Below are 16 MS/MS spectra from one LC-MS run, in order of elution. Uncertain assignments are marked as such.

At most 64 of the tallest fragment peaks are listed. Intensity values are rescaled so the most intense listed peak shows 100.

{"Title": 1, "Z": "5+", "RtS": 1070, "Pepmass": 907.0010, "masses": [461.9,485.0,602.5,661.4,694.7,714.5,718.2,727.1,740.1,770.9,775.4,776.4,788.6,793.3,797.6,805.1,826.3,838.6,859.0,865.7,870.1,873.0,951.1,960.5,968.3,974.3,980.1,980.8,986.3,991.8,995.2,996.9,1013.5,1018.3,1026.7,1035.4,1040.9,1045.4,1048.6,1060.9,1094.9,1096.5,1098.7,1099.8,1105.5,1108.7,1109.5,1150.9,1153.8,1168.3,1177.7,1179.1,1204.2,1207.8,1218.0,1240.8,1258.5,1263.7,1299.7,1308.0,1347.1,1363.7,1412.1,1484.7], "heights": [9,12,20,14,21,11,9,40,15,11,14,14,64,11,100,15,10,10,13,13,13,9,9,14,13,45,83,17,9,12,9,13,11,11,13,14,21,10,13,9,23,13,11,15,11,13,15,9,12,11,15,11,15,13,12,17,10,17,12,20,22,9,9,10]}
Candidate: HSQGLRDQGNQEQDPNISNGEEEEEKEPGEVGTHNDNQER via the M+1 peak
Confidence: 55%
Not ruled out: HSQGLRDQGNQEQDPNISN[Deamidated]GEEEEEKEPGEVGTHNDNQER, 15%; HSQGLRDQGN[Deamidated]QEQDPNISNGEEEEEKEPGEVGTHNDNQER, 5%; HSQGLRDQGNQEQDPN[Deamidated]ISNGEEEEEKEPGEVGTHNDNQER, 5%; something else, 20%
Peaks accounted for (first sequence): 461.9 [b8²⁺] | 661.4 [y5 or b6-H2O] | 727.1 [y13²⁺] | 740.1 [b13²⁺] | 775.4 [y6] | 776.4 [b7-H2O] | 797.6 [b14²⁺] | 980.1 [y26³⁺] | 1013.5 [y8] | 1018.3 [y27³⁺] | 1263.7 [y22²⁺] | 1363.7 [y24²⁺]

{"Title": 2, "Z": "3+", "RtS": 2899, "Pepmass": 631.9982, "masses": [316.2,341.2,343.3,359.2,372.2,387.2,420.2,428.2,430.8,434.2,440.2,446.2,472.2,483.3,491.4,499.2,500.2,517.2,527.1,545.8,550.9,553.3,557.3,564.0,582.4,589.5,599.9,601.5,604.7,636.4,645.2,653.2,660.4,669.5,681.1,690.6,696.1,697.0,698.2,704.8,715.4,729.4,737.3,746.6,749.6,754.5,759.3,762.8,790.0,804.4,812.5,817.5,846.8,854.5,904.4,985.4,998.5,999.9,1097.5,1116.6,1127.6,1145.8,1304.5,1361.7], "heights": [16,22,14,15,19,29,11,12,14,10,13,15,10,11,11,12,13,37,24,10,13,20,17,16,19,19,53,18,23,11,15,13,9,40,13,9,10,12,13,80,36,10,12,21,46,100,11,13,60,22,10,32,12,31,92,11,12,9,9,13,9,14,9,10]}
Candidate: [Formyl]-TGEAVAEKDSEITFIKK
Confidence: 75%
Not ruled out: T[Formyl]GEAVAEKDSEITFIKK, 10%; something else, 15%
These differ only in where the modification sits.
Species: Homo sapiens
Peaks accounted for (first sequence): 316.2 [b3] | 359.2 [a4] | 387.2 [b4] | 483.3 [y8²⁺] | 517.2 [y4-H2O] | 527.1 [y14³⁺] | 557.3 [b6] | 636.4 [y5] | 669.5 [y11²⁺] | 704.8 [y12²⁺] | 749.6 [y6] | 754.5 [y13²⁺] | 790.0 [y14²⁺] | 854.5 [y15²⁺] | 998.5 [b10-H2O]

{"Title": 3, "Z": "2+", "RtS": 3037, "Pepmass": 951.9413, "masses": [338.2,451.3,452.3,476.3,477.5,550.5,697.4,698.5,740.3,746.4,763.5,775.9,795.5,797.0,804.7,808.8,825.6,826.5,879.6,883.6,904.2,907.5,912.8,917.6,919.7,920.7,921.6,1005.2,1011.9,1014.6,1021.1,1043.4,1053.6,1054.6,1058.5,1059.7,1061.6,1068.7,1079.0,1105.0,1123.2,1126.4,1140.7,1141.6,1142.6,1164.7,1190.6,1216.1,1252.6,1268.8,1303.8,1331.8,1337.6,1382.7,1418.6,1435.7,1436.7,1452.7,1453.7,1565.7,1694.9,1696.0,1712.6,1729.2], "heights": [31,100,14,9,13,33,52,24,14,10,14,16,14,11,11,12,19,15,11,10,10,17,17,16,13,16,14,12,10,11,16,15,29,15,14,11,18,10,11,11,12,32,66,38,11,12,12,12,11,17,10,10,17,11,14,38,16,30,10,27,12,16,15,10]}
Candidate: [Formyl]-YNSQNQSNNQFVLYR
Confidence: 80%
Not ruled out: YNS[Formyl]QNQSNNQFVLYR, 10%
These differ only in where the modification sits.
Species: Homo sapiens
Peaks accounted for (first sequence): 338.2 [y2] | 451.3 [y3] | 452.3 [y3 iso1] | 550.5 [y4] | 697.4 [y5] | 698.5 [y5 iso1] | 746.4 [b6-NH3] | 763.5 [b6] | 825.6 [y6] | 1053.6 [y8] | 1054.6 [y8 iso1] | 1140.7 [y9] | 1141.6 [y9 iso1] | 1268.8 [y10] | 1382.7 [y11] | 1435.7 [b12-NH3] | 1436.7 [b12-NH3 iso1] | 1452.7 [b12] | 1453.7 [b12 iso1] | 1565.7 [b13] | 1694.9 [y14-NH3]

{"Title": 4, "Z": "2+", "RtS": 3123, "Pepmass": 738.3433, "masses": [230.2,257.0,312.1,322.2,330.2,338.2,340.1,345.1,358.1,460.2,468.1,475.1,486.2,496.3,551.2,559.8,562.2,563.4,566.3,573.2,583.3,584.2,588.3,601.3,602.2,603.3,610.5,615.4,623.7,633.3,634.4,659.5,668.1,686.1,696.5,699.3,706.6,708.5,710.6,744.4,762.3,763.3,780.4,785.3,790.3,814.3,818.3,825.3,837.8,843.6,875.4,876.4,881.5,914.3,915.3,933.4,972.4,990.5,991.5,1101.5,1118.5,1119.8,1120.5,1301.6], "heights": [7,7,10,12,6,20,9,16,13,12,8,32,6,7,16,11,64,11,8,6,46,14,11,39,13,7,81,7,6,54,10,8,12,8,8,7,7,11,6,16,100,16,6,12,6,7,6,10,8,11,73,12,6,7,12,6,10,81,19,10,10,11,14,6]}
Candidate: [Formyl]-IDTQDIEASHYR
Confidence: 85%
Not ruled out: something else, 15%
Mods: formylation on the N-terminus; Monoisotopic mass: 1474.6688 Da; Species: Homo sapiens
Peaks accounted for: 257.0 [b2] | 330.2 [a3] | 338.2 [y2] | 340.1 [b3-H2O] | 358.1 [b3] | 468.1 [b4-H2O] | 475.1 [y3] | 486.2 [b4] | 559.8 [y9²⁺] | 562.2 [y4] | 573.2 [a5] | 583.3 [b5-H2O] | 601.3 [b5] | 602.2 [b5 iso1] | 610.5 [y10²⁺] | 615.4 [y5-H2O] | 633.3 [y5] | 634.4 [y5 iso1] | 668.1 [y11²⁺] | 744.4 [y6-H2O] | 762.3 [y6] | 763.3 [y6 iso1] | 825.3 [b7-H2O] | 875.4 [y7] | 876.4 [y7 iso1] | 914.3 [b8] | 972.4 [y8-H2O] | 990.5 [y8] | 991.5 [y8 iso1] | 1101.5 [y9-NH3] | 1118.5 [y9] | 1120.5 [b10-H2O] | 1301.6 [b11]

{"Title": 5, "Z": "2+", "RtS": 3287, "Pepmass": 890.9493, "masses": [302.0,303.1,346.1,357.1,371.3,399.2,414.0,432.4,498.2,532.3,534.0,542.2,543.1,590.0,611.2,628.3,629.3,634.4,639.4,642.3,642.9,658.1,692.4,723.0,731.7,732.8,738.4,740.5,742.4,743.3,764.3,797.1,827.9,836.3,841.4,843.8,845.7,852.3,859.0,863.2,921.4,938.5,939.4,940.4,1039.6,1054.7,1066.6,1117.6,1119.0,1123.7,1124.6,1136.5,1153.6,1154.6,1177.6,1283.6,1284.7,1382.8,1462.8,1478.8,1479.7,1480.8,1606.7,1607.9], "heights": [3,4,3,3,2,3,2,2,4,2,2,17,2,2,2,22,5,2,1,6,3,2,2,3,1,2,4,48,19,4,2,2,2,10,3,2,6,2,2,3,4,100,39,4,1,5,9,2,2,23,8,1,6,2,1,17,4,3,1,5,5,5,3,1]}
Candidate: [Formyl]-C[Carbamidomethyl]LPVC[Carbamidomethyl]GKPVNPVEQR
Confidence: 90%
Mods: formylation on the N-terminus, carbamidomethylation on C1 and carbamidomethylation on C5; Monoisotopic mass: 1779.8760 Da; Species: Homo sapiens
Peaks accounted for: 302.0 [b2] | 303.1 [y2] | 399.2 [b3] | 498.2 [b4] | 611.2 [y5-NH3] | 628.3 [y5] | 629.3 [y5 iso1] | 642.3 [y11²⁺] | 658.1 [b5] | 740.5 [y13²⁺] | 742.4 [y6] | 743.3 [y6 iso1] | 841.4 [y7] | 921.4 [y8-NH3] | 938.5 [y8] | 939.4 [y8 iso1] | 1066.6 [y9] | 1123.7 [y10] | 1124.6 [y10 iso1] | 1153.6 [b10] | 1154.6 [b10 iso1] | 1283.6 [y11] | 1284.7 [y11 iso1] | 1382.8 [y12] | 1478.8 [b13] | 1479.7 [y13] | 1480.8 [y13 iso1] | 1606.7 [b14] | 1607.9 [b14 iso1]

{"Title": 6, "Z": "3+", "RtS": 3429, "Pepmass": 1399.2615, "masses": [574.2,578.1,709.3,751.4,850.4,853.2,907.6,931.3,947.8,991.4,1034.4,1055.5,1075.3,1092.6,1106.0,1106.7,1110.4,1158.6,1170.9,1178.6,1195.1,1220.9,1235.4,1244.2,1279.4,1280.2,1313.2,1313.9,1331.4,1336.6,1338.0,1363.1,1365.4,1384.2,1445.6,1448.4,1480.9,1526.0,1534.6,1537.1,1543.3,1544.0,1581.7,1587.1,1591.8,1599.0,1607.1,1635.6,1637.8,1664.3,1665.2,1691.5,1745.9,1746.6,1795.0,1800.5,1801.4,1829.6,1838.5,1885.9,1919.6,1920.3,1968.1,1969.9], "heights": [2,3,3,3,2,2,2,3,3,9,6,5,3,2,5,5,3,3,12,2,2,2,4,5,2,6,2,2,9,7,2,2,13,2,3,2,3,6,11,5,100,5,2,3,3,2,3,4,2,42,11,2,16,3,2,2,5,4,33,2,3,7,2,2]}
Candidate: SVAVYGQYGGQPC[Carbamidomethyl]VGNAFETQSC[Carbamidomethyl]EPTRGC[Carbamidomethyl]PTEEGC[Carbamidomethyl]GER via the M+1 peak
Confidence: 90%
Mods: carbamidomethylation on C13, carbamidomethylation on C23, carbamidomethylation on C29 and carbamidomethylation on C35; Monoisotopic mass: 4193.7572 Da; Species: Homo sapiens
Peaks accounted for: 578.1 [y5] | 947.8 [y16²⁺] | 1034.4 [y9] | 1055.5 [y18²⁺] | 1092.6 [b11-H2O] | 1106.0 [y19²⁺] | 1110.4 [b11] | 1170.9 [y20²⁺] | 1244.2 [y21²⁺] | 1279.4 [y22²⁺] | 1336.6 [y23²⁺] | 1365.4 [y24²⁺] | 1534.6 [y27-NH3²⁺ or y27-H2O²⁺] | 1543.3 [y27²⁺] | 1607.1 [y28²⁺] | 1635.6 [y29²⁺] | 1637.8 [b16] | 1664.3 [y30²⁺] | 1745.9 [y31²⁺] | 1838.5 [y33²⁺]

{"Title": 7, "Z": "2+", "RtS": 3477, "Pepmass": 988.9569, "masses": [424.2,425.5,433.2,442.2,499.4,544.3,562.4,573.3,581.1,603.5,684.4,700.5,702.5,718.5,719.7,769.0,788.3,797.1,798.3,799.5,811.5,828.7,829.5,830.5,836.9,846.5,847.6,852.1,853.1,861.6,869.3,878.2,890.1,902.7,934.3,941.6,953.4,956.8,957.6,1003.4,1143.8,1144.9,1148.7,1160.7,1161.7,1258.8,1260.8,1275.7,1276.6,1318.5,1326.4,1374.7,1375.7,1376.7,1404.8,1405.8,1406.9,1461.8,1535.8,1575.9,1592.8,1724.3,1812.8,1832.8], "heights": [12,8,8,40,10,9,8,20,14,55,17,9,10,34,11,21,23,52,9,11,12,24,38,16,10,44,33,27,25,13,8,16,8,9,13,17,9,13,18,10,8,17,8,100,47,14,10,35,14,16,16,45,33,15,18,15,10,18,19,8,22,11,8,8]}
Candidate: [Formyl]-QVEGMEDWKQDSQLQK
Confidence: 85%
Not ruled out: something else, 15%
Mods: formylation on the N-terminus; Monoisotopic mass: 1975.8946 Da; Species: Homo sapiens
Peaks accounted for: 424.2 [b4-H2O] | 442.2 [b4] | 499.4 [y4-NH3] | 573.3 [b5] | 581.1 [y9²⁺] | 603.5 [y5] | 684.4 [b6-H2O] | 700.5 [y6-H2O] | 702.5 [b6] | 718.5 [y6] | 719.7 [y6 iso1] | 797.1 [y13²⁺] | 829.5 [y7-NH3] | 830.5 [y7-NH3 iso1] | 846.5 [y7] | 852.1 [b14²⁺] | 861.6 [y14²⁺] | 957.6 [y8-NH3] | 1003.4 [b8] | 1160.7 [y9] | 1161.7 [y9 iso1] | 1275.7 [y10] | 1276.6 [y10 iso1] | 1374.7 [b11] | 1375.7 [b11 iso1] | 1404.8 [y11] | 1405.8 [y11 iso1] | 1461.8 [b12] | 1535.8 [y12] | 1575.9 [y13-NH3] | 1592.8 [y13]

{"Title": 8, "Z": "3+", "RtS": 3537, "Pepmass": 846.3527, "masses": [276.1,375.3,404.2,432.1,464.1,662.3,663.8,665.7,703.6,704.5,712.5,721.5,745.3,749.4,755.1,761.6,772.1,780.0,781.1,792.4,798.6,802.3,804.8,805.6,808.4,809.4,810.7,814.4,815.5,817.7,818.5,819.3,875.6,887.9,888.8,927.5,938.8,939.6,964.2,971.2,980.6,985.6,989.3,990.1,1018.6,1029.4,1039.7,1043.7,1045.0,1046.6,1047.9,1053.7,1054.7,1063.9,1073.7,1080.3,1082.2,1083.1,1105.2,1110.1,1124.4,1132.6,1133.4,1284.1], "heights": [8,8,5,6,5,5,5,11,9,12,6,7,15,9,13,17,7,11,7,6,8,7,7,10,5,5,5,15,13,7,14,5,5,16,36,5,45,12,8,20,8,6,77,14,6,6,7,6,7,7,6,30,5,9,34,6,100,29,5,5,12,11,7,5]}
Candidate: [Formyl]-SC[Carbamidomethyl]VGETTESTQC[Carbamidomethyl]EDEELEHLR
Confidence: 35%
Not ruled out: S[Formyl]C[Carbamidomethyl]VGETTESTQC[Carbamidomethyl]EDEELEHLR, 5%; something else, 60%
These differ only in where the modification sits.
Peaks accounted for (first sequence): 276.1 [b2] | 375.3 [b3] | 432.1 [b4] | 662.3 [b6] | 665.7 [y10²⁺] | 745.3 [b7-H2O] | 749.4 [b13²⁺] | 755.1 [y19³⁺] | 780.0 [y12²⁺] | 814.4 [y13-H2O²⁺] | 887.9 [y14²⁺] | 938.8 [y15²⁺] | 989.3 [y16²⁺] | 1053.7 [y17²⁺] | 1080.3 [b10] | 1082.2 [y18²⁺]

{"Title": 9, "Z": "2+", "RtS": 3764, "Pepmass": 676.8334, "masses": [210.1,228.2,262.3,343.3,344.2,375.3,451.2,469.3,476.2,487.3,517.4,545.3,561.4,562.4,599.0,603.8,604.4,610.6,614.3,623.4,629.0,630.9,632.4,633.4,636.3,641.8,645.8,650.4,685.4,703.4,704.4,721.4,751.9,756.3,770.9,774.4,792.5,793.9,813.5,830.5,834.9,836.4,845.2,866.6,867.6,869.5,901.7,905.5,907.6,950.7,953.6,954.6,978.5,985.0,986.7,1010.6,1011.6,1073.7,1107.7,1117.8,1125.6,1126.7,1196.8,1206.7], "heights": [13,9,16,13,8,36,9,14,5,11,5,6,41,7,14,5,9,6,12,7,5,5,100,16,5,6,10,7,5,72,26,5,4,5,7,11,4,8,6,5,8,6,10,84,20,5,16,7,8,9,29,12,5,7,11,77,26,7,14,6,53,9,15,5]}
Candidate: [Formyl]-KADGSYAAWLSR
Confidence: 80%
Not ruled out: K[Formyl]ADGSYAAWLSR, 10%
These differ only in where the modification sits.
Peaks accounted for (first sequence): 210.1 [b2-H2O] | 228.2 [b2] | 262.3 [y2] | 343.3 [b3] | 375.3 [y3] | 469.3 [b5-H2O] | 487.3 [b5] | 561.4 [y4] | 562.4 [y4 iso1] | 599.0 [y11²⁺] | 614.3 [y5-H2O] | 632.4 [y5] | 633.4 [y5 iso1] | 650.4 [b6] | 685.4 [y6-H2O] | 703.4 [y6] | 704.4 [y6 iso1] | 721.4 [b7] | 774.4 [b8-H2O] | 792.5 [b8] | 866.6 [y7] | 867.6 [y7 iso1] | 953.6 [y8] | 954.6 [y8 iso1] | 978.5 [b9] | 1010.6 [y9] | 1011.6 [y9 iso1] | 1073.7 [b10-H2O] | 1125.6 [y10] | 1126.7 [y10 iso1] | 1196.8 [y11]

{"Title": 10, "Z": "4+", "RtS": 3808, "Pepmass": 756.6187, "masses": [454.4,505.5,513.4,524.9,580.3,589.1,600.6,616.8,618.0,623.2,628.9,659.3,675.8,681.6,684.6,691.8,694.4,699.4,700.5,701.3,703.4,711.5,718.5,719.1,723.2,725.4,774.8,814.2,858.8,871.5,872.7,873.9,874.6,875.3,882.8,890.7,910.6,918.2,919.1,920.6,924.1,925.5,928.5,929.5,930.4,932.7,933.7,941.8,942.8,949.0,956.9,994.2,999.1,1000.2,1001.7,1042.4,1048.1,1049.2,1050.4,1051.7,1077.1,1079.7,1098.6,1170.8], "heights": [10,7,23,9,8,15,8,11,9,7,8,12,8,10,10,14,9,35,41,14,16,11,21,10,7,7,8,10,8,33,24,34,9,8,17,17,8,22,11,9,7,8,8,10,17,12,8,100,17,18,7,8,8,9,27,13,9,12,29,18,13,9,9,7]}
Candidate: RPGDVWTLPDQC[Carbamidomethyl]HTVTC[Carbamidomethyl]QPDGQTLLK via the M+1 peak
Confidence: 65%
Not ruled out: something else, 35%
Peaks accounted for: 580.3 [y10²⁺] | 659.3 [y6] | 711.5 [b6] | 871.5 [y8] | 925.5 [b8] | 932.7 [b16²⁺]

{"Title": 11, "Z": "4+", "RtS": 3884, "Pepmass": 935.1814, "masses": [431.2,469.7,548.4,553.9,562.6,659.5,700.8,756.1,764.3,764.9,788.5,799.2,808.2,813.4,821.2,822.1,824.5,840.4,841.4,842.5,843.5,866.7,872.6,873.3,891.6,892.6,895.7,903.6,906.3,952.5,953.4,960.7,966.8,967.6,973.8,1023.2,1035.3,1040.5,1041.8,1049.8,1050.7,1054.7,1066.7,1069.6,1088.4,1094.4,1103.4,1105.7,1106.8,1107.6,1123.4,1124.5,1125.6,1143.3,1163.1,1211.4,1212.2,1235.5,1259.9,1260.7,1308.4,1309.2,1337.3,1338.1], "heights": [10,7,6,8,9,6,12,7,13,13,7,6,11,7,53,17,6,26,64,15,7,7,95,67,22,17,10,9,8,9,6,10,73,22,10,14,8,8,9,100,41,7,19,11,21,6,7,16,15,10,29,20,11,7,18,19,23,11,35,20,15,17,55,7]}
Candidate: DHSHGPPLPQGPPPLLPMSC[Carbamidomethyl]SSC[Carbamidomethyl]QHATFGTN[Deamidated]GAQR
Confidence: 40%
Not ruled out: something else, 60%
Peaks accounted for: 431.2 [y4] | 469.7 [b9²⁺] | 562.6 [b11²⁺] | 659.5 [b13²⁺] | 764.3 [b22³⁺ or b15²⁺] | 813.4 [a8] | 821.2 [b16²⁺] | 840.4 [y23³⁺] | 841.4 [b8] | 842.5 [b8 iso1] | 872.6 [y24³⁺] | 952.5 [y9] | 953.4 [y9 iso1] | 966.8 [y27³⁺] | 1049.8 [y19²⁺] | 1066.7 [b10] | 1103.4 [b31³⁺] | 1123.4 [b11] | 1124.5 [b11 iso1] | 1211.4 [y22²⁺] | 1259.9 [y23²⁺] | 1308.4 [y24²⁺]

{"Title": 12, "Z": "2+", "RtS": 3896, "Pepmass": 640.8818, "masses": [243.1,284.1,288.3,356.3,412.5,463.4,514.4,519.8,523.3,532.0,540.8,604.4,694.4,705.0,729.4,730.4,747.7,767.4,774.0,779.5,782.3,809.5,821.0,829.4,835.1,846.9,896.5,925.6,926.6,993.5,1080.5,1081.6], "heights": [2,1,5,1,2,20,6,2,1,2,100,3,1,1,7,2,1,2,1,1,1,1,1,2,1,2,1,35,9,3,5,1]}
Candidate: [Formyl]-TLLPVSKPEIR
Confidence: 80%
Not ruled out: T[Formyl]LLPVSKPEIR, 5%; something else, 15%
These differ only in where the modification sits.
Species: Homo sapiens
Peaks accounted for (first sequence): 288.3 [y2] | 463.4 [y8²⁺] | 514.4 [y4] | 729.4 [y6] | 730.4 [y6 iso1] | 925.6 [y8] | 926.6 [y8 iso1] | 993.5 [b9]

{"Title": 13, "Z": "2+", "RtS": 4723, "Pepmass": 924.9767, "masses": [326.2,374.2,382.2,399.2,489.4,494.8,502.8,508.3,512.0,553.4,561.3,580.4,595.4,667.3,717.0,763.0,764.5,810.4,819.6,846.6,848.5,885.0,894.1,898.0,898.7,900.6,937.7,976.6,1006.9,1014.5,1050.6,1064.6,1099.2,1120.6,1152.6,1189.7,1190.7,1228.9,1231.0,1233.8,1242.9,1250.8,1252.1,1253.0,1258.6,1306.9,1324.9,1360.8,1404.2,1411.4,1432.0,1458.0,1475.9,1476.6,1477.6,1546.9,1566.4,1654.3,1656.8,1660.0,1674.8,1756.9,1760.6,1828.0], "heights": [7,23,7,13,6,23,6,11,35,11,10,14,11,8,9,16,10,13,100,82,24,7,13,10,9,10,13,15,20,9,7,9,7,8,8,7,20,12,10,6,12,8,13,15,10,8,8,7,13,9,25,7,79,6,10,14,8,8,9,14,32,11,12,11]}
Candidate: [Formyl]-EQLSLLDRFTEDAKR
Confidence: 85%
Not ruled out: something else, 15%
Mods: formylation on the N-terminus; Monoisotopic mass: 1847.9377 Da; Species: Homo sapiens
Peaks accounted for: 374.2 [y3] | 382.2 [b3-NH3] | 399.2 [b3] | 489.4 [y4] | 502.8 [y8-H2O²⁺] | 512.0 [y8²⁺] | 717.0 [y12-H2O²⁺] | 810.4 [b7-NH3] | 846.6 [y14²⁺] | 848.5 [y7-H2O] | 1120.6 [y9-NH3] | 1233.8 [y10-NH3] | 1250.8 [y10] | 1360.8 [b11] | 1475.9 [b12] | 1546.9 [y13-NH3 or b13] | 1656.8 [b14-H2O] | 1674.8 [b14]

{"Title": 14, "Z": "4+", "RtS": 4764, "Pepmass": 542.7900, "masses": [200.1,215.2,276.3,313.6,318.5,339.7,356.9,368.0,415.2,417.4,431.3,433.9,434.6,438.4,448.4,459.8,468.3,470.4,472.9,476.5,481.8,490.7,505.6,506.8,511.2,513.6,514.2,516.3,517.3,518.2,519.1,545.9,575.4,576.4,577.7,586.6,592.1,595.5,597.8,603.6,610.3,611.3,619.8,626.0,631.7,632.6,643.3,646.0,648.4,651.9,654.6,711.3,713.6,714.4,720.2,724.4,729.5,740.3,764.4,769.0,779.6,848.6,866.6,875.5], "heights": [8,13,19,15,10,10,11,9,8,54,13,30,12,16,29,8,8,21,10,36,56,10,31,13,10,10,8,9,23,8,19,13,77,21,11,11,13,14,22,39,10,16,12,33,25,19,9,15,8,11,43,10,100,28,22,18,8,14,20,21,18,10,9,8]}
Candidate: [Formyl]-GFQHLLHTLNLPGHGLETR
Confidence: 45%
Not ruled out: something else, 55%
Peaks accounted for: 215.2 [b2-H2O] | 276.3 [y2] | 481.8 [b8²⁺] | 514.2 [y14-H2O³⁺] | 575.4 [y5] | 576.4 [y5 iso1] | 603.6 [y16³⁺ or y11²⁺] | 611.3 [b5] | 651.9 [b11²⁺] | 654.6 [y12²⁺] | 724.4 [b6] | 779.6 [y14²⁺] | 866.6 [y8]

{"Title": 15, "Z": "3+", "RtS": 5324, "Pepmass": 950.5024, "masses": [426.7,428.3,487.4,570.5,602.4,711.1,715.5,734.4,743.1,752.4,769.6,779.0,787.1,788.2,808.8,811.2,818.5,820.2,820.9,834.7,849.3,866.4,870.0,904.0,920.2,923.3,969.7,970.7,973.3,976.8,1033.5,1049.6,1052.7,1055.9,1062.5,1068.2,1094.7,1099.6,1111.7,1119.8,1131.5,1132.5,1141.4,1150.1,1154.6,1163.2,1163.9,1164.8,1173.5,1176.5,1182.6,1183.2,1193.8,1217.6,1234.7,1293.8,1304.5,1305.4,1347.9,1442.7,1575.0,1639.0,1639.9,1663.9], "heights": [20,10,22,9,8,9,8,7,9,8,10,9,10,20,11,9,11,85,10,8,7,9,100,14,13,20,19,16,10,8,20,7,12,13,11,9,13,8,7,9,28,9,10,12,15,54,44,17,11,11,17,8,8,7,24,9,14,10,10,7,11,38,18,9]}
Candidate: [Formyl]-ITPGKPYILTVPGHLDEM[Oxidation]QLDIQAR
Confidence: 70%
Not ruled out: IT[Formyl]PGKPYILTVPGHLDEM[Oxidation]QLDIQAR, 10%; something else, 20%
These differ only in where the modification sits.
Peaks accounted for (first sequence): 487.4 [y4] | 602.4 [y5] | 715.5 [y6] | 743.1 [y12²⁺ or b14-H2O²⁺] | 752.4 [b14²⁺] | 808.8 [b15²⁺] | 820.2 [y14²⁺] | 866.4 [b16²⁺] | 920.2 [y16²⁺] | 976.8 [y17²⁺] | 1033.5 [y18²⁺] | 1068.2 [b19²⁺] | 1094.7 [b10-H2O] | 1119.8 [y9] | 1163.2 [y20²⁺] | 1182.6 [b21²⁺] | 1193.8 [b11-H2O] | 1217.6 [y10-NH3] | 1234.7 [y10] | 1293.8 [b23-H2O²⁺] | 1304.5 [y23²⁺] | 1347.9 [y11] | 1639.0 [y14] | 1639.9 [y14 iso1]

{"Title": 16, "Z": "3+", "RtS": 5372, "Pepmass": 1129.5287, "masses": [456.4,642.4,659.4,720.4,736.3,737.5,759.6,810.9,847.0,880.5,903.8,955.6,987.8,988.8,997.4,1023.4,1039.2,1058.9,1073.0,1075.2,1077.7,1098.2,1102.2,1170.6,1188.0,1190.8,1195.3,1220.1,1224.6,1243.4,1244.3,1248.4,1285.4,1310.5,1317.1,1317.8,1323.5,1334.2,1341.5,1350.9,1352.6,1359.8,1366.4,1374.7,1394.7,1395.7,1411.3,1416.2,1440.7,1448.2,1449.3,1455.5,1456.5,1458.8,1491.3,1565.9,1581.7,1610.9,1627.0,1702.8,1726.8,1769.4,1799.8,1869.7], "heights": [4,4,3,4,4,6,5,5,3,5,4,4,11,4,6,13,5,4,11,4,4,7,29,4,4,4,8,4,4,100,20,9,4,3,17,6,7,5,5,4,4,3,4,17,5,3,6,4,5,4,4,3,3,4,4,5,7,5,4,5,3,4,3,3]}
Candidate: QPYSYDFPEDVAPALGTSFSHM[Oxidation]LGATN[Deamidated]PTQK
Confidence: 50%
Not ruled out: QPYSYDFPEDVAPALGTSFSHM[Oxidation]LGATNPTQ[Deamidated]K, 25%; something else, 25%
These differ only in where the modification sits.
Peaks accounted for (first sequence): 736.3 [b6-H2O] | 987.8 [y19²⁺] | 1023.4 [y20²⁺] | 1073.0 [y21²⁺] | 1077.7 [y10] | 1195.3 [y23²⁺] | 1224.6 [b10-H2O] | 1243.4 [y24²⁺] | 1317.1 [y25²⁺] | 1323.5 [b11-H2O] | 1341.5 [b11] | 1374.7 [y26²⁺] | 1456.5 [y27²⁺]

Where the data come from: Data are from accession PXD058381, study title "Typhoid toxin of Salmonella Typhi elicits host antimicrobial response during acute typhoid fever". The biological material was derived from Homo sapiens. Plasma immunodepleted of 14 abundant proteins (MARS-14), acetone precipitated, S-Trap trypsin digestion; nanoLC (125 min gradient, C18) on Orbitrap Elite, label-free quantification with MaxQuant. Protein cleavage by trypsin. Instrument = LTQ Orbitrap Elite; fragmentation = CID. Fragments were measured at unit resolution, so match them within 0.5 m/z.